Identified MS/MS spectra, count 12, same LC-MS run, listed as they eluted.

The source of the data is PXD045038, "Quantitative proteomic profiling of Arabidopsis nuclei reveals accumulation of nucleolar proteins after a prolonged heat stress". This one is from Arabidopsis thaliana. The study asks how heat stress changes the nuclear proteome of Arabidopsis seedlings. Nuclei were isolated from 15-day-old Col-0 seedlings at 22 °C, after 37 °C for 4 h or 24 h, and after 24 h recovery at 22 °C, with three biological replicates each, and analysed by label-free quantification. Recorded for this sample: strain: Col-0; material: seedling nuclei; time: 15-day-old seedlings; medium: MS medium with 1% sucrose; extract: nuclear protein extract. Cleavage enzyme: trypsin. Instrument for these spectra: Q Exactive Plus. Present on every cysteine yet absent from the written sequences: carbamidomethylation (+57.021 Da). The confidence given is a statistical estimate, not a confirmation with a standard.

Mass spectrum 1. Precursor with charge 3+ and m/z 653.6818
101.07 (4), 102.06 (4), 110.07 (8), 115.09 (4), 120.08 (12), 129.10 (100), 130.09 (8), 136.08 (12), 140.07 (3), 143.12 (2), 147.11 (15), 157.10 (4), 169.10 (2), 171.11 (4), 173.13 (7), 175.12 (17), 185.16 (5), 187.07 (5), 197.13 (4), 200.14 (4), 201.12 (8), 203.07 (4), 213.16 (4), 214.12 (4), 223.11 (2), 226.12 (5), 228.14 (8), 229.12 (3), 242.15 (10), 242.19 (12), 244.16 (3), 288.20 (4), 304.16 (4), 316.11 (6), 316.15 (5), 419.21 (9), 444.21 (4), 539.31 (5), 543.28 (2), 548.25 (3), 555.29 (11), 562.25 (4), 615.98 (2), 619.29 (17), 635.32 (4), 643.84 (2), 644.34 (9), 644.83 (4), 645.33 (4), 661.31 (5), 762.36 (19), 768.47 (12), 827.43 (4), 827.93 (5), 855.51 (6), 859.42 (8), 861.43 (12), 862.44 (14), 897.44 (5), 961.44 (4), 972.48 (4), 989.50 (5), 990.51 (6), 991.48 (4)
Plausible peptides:
1) LKGEEVLTKDNIAEPM[Oxidation]R, 90%
Fragment matches: 175.12 y1, 419.21 y3, 548.25 y4, 619.29 y5, 961.44 y8, 859.42 y15^2, 615.98 y16^3, 242.19 b2, 897.44 y8-CH4SO, 827.43 y15-CH4SO^2, 102.06 imm. E, 827.93 y15-CH4SO^2 iso1
Probable second peptide in the scan: SDIQVTVEEER (2+), giving 203.07 b2, 304.16 y2, 316.15 b3, 444.21 b4, 543.28 b5, 562.25 y4, 762.36 y6, 861.43 y7

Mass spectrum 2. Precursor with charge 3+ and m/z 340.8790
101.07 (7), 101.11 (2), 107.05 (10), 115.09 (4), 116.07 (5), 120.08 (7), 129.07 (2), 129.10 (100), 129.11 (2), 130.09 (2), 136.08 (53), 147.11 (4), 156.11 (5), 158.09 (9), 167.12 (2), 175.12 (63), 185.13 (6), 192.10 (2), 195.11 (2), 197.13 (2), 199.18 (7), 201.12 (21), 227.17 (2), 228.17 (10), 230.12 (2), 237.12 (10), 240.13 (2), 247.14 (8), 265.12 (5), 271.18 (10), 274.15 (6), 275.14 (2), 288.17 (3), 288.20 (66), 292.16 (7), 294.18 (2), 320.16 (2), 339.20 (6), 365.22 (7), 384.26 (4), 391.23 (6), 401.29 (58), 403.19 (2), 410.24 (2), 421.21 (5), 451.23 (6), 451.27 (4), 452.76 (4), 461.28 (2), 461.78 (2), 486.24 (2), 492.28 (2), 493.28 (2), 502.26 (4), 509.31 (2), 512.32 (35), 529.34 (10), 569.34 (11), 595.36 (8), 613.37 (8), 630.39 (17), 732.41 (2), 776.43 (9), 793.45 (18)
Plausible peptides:
1) VKYTQLLR, 99%
Fragment matches: 175.12 y1, 288.20 y2, 401.29 y3, 529.34 y4, 630.39 y5, 793.45 y6, 461.28 y7^2, 228.17 b2, 391.23 b3, 492.28 b4, 158.09 y1-NH3, 271.18 y2-NH3, 384.26 y3-NH3, 512.32 y4-NH3, 613.37 y5-NH3, 776.43 y6-NH3, 452.76 y7-NH3^2, 199.18 internal LL-CO, 227.17 internal LL, 230.12 internal TQ, 237.12 internal YT-CO, 265.12 internal YT, 292.16 internal KY, 101.07 imm. Q, 101.11 imm. K, 129.11 imm. R, 136.08 imm. Y

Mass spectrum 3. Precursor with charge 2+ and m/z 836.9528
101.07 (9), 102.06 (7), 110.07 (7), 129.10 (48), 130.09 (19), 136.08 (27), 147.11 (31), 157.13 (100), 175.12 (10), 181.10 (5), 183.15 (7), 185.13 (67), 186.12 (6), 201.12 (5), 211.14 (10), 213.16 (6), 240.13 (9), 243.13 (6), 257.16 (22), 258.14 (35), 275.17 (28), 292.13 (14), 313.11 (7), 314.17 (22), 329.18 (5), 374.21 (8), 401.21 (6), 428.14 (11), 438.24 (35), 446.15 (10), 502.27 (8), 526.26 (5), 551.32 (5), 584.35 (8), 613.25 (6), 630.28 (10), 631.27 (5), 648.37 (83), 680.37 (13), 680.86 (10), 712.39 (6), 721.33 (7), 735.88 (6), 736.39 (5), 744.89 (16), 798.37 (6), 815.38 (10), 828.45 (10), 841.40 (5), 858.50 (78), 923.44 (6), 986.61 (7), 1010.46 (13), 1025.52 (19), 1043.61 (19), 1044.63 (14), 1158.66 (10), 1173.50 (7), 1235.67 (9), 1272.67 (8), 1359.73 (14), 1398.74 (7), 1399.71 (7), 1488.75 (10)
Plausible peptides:
1) AIESNDGKPLPLYQK, 99%
Fragment matches: 147.11 y1, 275.17 y2, 438.24 y3, 551.32 y4, 648.37 y5, 858.50 y7, 986.61 y8, 1043.61 y9, 1158.66 y10, 1272.67 y11, 1359.73 y12, 680.37 y12^2, 1488.75 y13, 744.89 y13^2, 185.13 b2, 314.17 b3, 401.21 b4, 630.28 b6, 815.38 b8, 1025.52 b10, 1235.67 b12, 1398.74 b13, 129.10 y1-H2O, 130.09 y1-NH3, 257.16 y2-H2O, 258.14 y2-NH3, 735.88 y13-H2O^2, 736.39 y13-NH3^2, 613.25 b6-NH3, 798.37 b8-NH3, 157.13 a2, 828.45 p-NH3^2, 183.15 internal PL-CO, 186.12 internal GK, 211.14 internal PL, 243.13 internal IE, 292.13 internal YQ, 374.21 internal PLY, 446.15 internal ESND, 101.07 imm. Q, 102.06 imm. E, 136.08 imm. Y

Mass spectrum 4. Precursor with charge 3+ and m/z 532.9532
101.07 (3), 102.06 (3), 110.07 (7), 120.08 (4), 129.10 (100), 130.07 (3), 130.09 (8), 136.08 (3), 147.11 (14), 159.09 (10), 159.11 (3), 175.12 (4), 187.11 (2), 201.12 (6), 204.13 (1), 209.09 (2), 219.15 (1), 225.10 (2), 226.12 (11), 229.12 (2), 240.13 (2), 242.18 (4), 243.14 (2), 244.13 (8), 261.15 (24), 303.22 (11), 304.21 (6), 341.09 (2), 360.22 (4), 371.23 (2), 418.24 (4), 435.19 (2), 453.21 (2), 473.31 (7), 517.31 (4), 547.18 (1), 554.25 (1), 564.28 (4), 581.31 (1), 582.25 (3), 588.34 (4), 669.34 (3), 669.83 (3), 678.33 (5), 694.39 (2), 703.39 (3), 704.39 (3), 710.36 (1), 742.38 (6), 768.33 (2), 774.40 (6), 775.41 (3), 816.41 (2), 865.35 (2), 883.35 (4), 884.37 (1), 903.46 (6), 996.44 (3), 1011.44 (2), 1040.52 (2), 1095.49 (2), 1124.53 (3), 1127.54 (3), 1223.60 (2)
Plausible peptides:
1) IKEVSHEWDLVNK, 99%
Fragment matches: 147.11 y1, 261.15 y2, 360.22 y3, 473.31 y4, 588.34 y5, 774.40 y6, 903.46 y7, 1040.52 y8, 1127.54 y9, 564.28 y9^2, 678.33 y11^2, 742.38 y12^2, 242.18 b2, 371.23 b3, 694.39 b6, 1124.53 b9, 129.10 y1-H2O, 130.09 y1-NH3, 243.14 y2-H2O, 244.13 y2-NH3, 669.34 y11-H2O^2, 669.83 y11-NH3^2, 554.25 b9-NH3^2, 453.21 internal EVSH, 102.06 imm. E, 110.07 imm. H, 159.09 imm. W

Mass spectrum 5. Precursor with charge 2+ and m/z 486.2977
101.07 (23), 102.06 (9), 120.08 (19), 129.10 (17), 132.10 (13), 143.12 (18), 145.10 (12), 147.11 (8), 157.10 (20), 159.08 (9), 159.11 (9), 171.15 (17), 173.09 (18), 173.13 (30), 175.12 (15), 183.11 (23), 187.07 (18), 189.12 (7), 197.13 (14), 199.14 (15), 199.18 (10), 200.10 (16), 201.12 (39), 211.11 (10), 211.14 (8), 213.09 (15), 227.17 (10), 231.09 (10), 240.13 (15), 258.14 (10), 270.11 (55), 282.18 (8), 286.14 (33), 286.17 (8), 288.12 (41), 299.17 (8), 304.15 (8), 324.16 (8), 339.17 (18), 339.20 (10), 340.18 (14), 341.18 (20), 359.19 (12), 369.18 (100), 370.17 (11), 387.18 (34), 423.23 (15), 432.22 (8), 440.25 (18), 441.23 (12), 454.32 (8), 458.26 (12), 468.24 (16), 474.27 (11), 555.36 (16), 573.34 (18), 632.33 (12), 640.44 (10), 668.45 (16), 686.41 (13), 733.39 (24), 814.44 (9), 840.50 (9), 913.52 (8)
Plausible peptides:
1) TALLVLEGR, 90%
Fragment matches: 175.12 y1, 474.27 y4, 573.34 y5, 686.41 y6, 173.09 b2, 286.17 b3, 145.10 a2, 102.06 imm. E

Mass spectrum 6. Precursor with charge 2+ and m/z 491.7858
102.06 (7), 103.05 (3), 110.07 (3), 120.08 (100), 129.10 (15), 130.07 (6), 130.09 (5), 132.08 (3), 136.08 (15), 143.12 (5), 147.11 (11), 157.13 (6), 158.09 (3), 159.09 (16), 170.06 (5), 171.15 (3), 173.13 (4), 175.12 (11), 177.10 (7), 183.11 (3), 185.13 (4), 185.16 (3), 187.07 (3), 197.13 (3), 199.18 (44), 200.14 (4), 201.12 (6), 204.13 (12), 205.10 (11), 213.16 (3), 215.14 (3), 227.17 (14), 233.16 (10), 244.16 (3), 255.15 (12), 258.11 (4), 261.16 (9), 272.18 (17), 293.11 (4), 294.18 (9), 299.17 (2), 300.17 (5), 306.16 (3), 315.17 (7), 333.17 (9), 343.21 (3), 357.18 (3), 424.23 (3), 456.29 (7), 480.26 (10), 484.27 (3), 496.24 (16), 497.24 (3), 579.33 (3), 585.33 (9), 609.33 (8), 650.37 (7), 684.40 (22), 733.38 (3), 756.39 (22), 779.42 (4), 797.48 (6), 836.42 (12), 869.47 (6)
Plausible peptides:
1) LLFLYEGK, 99%
Fragment matches: 147.11 y1, 204.13 y2, 333.17 y3, 496.24 y4, 609.33 y5, 756.39 y6, 869.47 y7, 227.17 b2, 779.42 b6, 129.10 y1-H2O, 130.09 y1-NH3, 315.17 y3-H2O, 199.18 a2, 187.07 internal EG, 233.16 internal LF-CO, 261.16 internal LF, 293.11 internal YE, 102.06 imm. E, 120.08 imm. F, 136.08 imm. Y

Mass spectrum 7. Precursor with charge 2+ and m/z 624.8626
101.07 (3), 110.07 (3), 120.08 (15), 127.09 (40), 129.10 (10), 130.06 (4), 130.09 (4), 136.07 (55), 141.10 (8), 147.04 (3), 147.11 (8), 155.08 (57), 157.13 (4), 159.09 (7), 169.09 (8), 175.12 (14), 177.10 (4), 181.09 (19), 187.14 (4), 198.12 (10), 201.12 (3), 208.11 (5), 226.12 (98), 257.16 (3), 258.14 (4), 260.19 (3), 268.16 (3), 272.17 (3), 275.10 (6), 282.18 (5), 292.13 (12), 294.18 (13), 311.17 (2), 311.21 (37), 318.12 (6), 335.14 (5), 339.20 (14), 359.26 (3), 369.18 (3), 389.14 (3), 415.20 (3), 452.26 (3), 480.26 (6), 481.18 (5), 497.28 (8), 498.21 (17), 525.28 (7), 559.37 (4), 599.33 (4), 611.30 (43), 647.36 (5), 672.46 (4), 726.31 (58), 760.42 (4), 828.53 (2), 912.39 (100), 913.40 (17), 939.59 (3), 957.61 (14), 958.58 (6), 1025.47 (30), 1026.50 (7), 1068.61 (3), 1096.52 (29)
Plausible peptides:
1) YQEGVLTVVIK, 90%
Fragment matches: 147.11 y1, 260.19 y2, 359.26 y3, 559.37 y5, 672.46 y6, 828.53 y8, 957.61 y9, 292.13 b2, 129.10 y1-H2O, 130.09 y1-NH3, 939.59 y9-H2O, 1068.61 y10-NH3, 275.10 b2-NH3, 101.07 imm. Q, 136.07 imm. Y
Probable second peptide in the scan: GPALWDIYCR (2+), giving 155.08 b2, 175.12 y1, 226.12 b3, 339.20 b4, 498.21 y3, 525.28 b5, 611.30 y4, 726.31 y5, 1096.52 y8

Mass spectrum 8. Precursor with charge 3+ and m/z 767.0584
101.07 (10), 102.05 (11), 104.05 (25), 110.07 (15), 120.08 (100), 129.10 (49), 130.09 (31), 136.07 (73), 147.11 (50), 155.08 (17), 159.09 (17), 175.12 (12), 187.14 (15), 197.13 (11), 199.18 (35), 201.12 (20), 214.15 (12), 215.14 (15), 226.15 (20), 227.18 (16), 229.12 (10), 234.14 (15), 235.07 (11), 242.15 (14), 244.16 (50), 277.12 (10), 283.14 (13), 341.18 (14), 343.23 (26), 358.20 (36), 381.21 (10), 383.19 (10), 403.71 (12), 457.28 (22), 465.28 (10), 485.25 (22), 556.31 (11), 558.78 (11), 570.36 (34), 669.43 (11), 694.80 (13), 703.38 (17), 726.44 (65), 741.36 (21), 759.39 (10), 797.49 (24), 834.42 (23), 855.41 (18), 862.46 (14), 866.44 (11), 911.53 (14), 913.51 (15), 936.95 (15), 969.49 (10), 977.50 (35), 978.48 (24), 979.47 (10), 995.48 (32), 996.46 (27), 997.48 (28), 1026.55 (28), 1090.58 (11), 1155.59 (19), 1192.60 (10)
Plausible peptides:
1) RKDGVFMYFEDNAGVIVNPK, 99%
Fragment matches: 147.11 y1, 244.16 y2, 358.20 y3, 457.28 y4, 570.36 y5, 669.43 y6, 726.44 y7, 797.49 y8, 911.53 y9, 1026.55 y10, 1155.59 y11, 556.31 b5, 703.38 b6, 834.42 b7, 997.48 b8, 694.80 b11^2, 129.10 y1-H2O, 130.09 y1-NH3, 226.15 y2-H2O, 341.18 y3-NH3, 979.47 b8-H2O, 969.49 a8, 277.12 internal FE, 102.05 imm. E, 104.05 imm. M, 120.08 imm. F, 136.07 imm. Y

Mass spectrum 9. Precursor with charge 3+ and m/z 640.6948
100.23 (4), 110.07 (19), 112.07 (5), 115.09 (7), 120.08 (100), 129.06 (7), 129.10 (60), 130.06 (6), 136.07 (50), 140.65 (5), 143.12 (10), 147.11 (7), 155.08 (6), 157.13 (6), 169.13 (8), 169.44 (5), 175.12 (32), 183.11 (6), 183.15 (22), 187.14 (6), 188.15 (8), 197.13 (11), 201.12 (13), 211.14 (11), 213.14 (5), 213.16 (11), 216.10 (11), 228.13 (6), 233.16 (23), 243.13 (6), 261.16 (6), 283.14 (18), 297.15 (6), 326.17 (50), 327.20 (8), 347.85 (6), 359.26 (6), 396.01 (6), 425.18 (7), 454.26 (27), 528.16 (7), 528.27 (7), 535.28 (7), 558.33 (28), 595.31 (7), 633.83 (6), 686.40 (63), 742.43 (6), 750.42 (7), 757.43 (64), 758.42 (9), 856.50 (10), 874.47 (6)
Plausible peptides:
1) YFNLVLVTNVAGAGNIVR, 90%
Fragment matches: 175.12 y1, 558.33 y5, 686.40 y7, 757.43 y8, 856.50 y9, 425.18 b3, 750.42 b6, 283.14 a2, 129.06 internal AG, 183.11 internal VT-H2O, 201.12 internal VT, 213.16 internal LV, 216.10 internal TN, 228.13 internal NL, 327.20 internal NLV, 120.08 imm. F, 136.07 imm. Y

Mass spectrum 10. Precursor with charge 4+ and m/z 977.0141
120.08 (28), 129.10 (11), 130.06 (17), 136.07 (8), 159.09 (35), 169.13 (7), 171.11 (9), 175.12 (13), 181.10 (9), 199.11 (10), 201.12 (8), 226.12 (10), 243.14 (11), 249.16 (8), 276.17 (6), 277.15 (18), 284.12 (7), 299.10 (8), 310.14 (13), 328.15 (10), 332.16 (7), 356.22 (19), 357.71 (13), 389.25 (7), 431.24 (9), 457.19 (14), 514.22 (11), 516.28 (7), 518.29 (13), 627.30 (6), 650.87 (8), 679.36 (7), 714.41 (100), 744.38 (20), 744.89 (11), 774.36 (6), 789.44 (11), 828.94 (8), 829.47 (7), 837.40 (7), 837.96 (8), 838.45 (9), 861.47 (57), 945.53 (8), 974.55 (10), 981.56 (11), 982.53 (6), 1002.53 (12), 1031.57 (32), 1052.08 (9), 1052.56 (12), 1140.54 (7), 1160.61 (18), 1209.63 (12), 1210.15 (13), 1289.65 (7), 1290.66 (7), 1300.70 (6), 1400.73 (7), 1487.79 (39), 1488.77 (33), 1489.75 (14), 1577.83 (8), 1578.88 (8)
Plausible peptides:
1) NKIPGLHQDIAISSISITDVWEPTEEGLFPVELTR, 99%
Fragment matches: 175.12 y1, 276.17 y2, 389.25 y3, 518.29 y4, 714.41 y6, 357.71 y6^2, 861.47 y7, 431.24 y7^2, 974.55 y8, 1031.57 y9, 1160.61 y10, 1289.65 y11, 1487.79 y13, 744.38 y13^2, 243.14 b2, 356.22 b3, 1300.70 b12, 650.87 b12^2, 837.96 b16^2, 1002.53 b19^2, 1052.08 b20^2, 1209.63 b22^2, 226.12 b2-NH3, 828.94 b16-H2O^2, 171.11 internal GL, 181.10 internal PT-H2O, 199.11 internal PT, 201.12 internal IS, 310.14 internal EPT-H2O, 328.15 internal EPT, 457.19 internal EPTE, 120.08 imm. F, 159.09 imm. W, 838.45 b16^2 iso1, 1290.66 y11 iso1

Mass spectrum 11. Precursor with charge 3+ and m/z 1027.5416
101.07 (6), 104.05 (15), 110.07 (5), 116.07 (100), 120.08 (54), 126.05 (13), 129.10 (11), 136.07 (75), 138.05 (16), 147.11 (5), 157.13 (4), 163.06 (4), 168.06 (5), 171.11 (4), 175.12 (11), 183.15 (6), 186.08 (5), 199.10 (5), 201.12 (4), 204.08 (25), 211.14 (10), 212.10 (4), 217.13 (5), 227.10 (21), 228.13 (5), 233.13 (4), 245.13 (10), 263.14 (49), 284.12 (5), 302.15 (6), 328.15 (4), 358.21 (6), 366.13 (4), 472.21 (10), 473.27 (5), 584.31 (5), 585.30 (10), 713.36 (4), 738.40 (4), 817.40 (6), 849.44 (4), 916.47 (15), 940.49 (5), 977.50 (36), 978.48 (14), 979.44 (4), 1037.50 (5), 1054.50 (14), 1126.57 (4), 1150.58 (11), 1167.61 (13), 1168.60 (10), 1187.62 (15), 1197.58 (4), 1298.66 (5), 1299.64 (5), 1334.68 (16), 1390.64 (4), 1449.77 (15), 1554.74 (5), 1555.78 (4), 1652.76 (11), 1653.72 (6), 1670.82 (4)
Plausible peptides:
1) GASGQALQNLNIMLGYPETTGLLHQPLFP, 90%
Fragment matches: 116.07 y1, 263.14 y2, 473.27 y4, 738.40 y6, 1449.77 y13, 472.21 b6, 585.30 b7, 713.36 b8, 940.49 b10, 1167.61 b12, 1298.66 b13, 245.13 y2-H2O, 358.21 y3-H2O, 584.31 y5-NH3, 1334.68 y12-H2O, 1037.50 b11-NH3, 1150.58 b12-NH3, 101.07 a2, 211.14 internal PL, 328.15 internal PET, 104.05 imm. M, 110.07 imm. H, 120.08 imm. F, 136.07 imm. Y

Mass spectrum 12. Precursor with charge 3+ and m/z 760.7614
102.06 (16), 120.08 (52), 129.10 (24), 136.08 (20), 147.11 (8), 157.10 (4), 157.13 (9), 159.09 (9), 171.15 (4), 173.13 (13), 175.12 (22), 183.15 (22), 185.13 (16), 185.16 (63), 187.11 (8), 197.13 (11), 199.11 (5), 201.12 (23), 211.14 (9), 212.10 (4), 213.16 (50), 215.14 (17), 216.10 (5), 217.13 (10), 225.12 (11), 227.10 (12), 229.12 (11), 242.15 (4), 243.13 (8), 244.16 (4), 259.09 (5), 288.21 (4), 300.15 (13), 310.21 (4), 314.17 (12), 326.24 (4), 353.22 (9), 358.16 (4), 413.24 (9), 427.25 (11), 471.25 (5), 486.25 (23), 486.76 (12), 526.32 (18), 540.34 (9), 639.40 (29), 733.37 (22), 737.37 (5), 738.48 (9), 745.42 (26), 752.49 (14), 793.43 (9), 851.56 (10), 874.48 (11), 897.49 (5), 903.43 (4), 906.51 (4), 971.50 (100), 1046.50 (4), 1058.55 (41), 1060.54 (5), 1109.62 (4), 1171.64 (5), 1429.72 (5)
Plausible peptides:
1) LVIAELLVEELSPESQEIIR, 99%
Fragment matches: 175.12 y1, 288.21 y2, 745.42 y6, 874.48 y7, 971.50 y8, 486.25 y8^2, 1058.55 y9, 1171.64 y10, 1429.72 y12, 213.16 b2, 326.24 b3, 526.32 b5, 639.40 b6, 752.49 b7, 851.56 b8, 185.16 a2, 157.13 internal IA-CO, 173.13 internal LS-CO, 185.13 internal IA, 199.11 internal PE-CO, 201.12 internal LS, 215.14 internal EL-CO, 216.10 internal SQ, 225.12 internal EL-H2O, 227.10 internal PE, 229.12 internal VE, 243.13 internal EL, 259.09 internal EE, 314.17 internal IAE, 358.16 internal VEE, 413.24 internal VIAE, 102.06 imm. E